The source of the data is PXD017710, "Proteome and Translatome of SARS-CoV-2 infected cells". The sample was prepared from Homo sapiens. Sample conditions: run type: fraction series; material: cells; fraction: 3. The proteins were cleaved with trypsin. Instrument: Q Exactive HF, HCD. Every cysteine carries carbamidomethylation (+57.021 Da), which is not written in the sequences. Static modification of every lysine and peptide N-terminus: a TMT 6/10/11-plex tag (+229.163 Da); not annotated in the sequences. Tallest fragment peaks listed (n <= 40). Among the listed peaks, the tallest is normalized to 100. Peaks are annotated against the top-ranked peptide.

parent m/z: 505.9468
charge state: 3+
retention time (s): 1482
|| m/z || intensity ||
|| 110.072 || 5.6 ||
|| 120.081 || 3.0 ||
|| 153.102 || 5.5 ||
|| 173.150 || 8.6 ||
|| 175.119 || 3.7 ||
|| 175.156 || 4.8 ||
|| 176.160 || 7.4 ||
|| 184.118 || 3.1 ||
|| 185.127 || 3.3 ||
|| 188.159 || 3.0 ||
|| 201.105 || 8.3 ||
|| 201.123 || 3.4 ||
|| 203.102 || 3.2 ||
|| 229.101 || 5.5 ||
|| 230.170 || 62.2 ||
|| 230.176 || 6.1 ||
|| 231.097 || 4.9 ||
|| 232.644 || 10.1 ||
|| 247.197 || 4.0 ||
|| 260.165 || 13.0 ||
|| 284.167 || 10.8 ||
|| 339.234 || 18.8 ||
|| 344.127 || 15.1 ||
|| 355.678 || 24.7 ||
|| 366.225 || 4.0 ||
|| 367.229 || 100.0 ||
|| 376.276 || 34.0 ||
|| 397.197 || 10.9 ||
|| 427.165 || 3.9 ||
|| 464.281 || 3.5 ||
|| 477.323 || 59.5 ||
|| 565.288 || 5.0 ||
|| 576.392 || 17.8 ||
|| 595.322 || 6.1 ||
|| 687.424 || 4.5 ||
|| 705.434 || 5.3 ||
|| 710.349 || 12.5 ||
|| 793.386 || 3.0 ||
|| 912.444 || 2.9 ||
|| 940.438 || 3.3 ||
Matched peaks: 110.072 (imm. H) | 184.118 (b1²⁺) | 201.105 (int. PM-CO) | 201.123 (int. VT) | 203.102 (int. TE-CO) | 229.101 (int. PM) | 230.170 (cleaved tag) | 231.097 (int. TE) | 232.644 (b2²⁺) | 339.234 (a1) | 344.127 (int. PMD) | 355.678 (b4²⁺) | 367.229 (b1) | 376.276 (y1) | 397.197 (b5-H2O²⁺) | 464.281 (b2) | 477.323 (y2) | 576.392 (y3) | 595.322 (b3) | 687.424 (y4-H2O) | 705.434 (y4) | 710.349 (b4) | 793.386 (b5-H2O) | 912.444 (a6) | 940.438 (b6)
Best candidate: HPMDTEVTK (99%)
Modified residues: only the fixed ones
Theoretical neutral mass: 1514.8169 Da
Share of listed intensity explained: 83%
Bond coverage: 8 of 8
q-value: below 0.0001
Taxon: Homo sapiens
Measured neutral mass: 1514.819 Da